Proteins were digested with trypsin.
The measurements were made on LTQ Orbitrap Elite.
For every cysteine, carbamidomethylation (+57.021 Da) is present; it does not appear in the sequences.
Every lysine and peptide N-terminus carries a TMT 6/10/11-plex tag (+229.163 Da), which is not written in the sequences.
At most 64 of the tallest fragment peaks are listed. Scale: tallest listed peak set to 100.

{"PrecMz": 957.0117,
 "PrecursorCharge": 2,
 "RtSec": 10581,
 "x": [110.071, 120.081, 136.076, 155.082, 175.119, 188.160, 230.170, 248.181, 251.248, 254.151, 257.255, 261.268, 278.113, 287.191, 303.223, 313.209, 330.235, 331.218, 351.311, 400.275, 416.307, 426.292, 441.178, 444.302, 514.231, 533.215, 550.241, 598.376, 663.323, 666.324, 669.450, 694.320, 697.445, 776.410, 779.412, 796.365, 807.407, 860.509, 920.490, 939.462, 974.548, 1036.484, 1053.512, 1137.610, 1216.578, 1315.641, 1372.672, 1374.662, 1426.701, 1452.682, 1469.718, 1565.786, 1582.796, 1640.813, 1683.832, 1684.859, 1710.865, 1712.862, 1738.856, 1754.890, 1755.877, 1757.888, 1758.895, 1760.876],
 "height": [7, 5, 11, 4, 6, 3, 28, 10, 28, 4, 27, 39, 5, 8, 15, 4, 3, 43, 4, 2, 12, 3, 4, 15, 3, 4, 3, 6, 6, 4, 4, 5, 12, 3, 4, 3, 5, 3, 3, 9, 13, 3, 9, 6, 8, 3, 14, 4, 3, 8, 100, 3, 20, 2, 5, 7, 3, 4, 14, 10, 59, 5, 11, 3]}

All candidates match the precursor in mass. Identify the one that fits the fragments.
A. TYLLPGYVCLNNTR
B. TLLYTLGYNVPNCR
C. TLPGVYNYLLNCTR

TLPGVYNYLLNCTR, labeled C. Matched b and y ion counts: 3 for A, 5 for B and 18 for C.

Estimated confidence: 99%
Fragment ions: [(136.076, "imm(Y)"), (155.082, "int PG"), (175.119, "y1"), (230.170, "cleaved tag"), (254.151, "int PGV"), (278.113, "int YN"), (303.223, "a1"), (331.218, "b1"), (416.307, "a2"), (426.292, "b2-H2O"), (441.178, "int YNY"), (444.302, "b2"), (533.215, "y4-NH3"), (550.241, "y4"), (598.376, "b4"), (663.323, "y5"), (669.450, "a5"), (694.320, "int PGVYNY"), (697.445, "b5"), (776.410, "y6"), (860.509, "b6"), (939.462, "y7"), (974.548, "b7"), (1036.484, "y8-NH3"), (1053.512, "y8"), (1137.610, "b8"), (1216.578, "y9"), (1315.641, "y10"), (1372.672, "y11"), (1452.682, "y12-NH3"), (1469.718, "y12"), (1565.786, "y13-NH3"), (1582.796, "y13")]